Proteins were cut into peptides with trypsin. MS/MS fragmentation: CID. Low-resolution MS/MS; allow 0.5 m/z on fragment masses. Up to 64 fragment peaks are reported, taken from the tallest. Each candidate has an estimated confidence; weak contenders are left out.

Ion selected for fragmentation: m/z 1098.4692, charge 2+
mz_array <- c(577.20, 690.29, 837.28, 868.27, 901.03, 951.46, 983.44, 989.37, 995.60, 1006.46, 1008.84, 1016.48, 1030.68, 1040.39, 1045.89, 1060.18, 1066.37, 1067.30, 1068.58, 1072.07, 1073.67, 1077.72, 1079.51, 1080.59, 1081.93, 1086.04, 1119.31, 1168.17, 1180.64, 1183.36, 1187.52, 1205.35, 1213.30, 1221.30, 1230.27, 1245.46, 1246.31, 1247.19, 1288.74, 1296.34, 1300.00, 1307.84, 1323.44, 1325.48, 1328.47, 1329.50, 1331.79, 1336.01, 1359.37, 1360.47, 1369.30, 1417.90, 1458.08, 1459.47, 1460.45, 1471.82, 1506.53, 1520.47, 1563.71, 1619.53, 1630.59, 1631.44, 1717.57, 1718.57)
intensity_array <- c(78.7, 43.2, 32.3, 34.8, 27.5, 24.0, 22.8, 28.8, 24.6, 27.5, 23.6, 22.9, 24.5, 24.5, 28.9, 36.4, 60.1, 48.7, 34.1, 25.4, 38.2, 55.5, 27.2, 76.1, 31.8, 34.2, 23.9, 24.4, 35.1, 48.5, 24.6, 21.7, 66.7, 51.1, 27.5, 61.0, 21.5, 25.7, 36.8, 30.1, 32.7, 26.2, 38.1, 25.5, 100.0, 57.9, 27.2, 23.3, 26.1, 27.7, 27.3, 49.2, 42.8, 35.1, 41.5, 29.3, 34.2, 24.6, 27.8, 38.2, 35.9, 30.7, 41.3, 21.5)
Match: YADESGNMDFDNFISCLVR, probability 0.99
Formula: C94H138N24O33S2; Theoretical neutral mass: 2194.9300 Da; Precursor mass error: -2.8 ppm; Cleavages seen: 10 of 18; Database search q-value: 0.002
Ion assignments: y5 at 577.20; y6 at 690.29; y7 at 837.28; b8 at 868.27; y8 at 951.46; y9 at 1066.37; y9 iso1 at 1067.30; y10 at 1213.30; y11 at 1328.47; y11 iso1 at 1329.50; b12 at 1359.37; b12 iso1 at 1360.47; y12 at 1459.47; b13 at 1506.53; b14 at 1619.53; y14 at 1630.59; y14 iso1 at 1631.44; y15 at 1717.57; y15 iso1 at 1718.57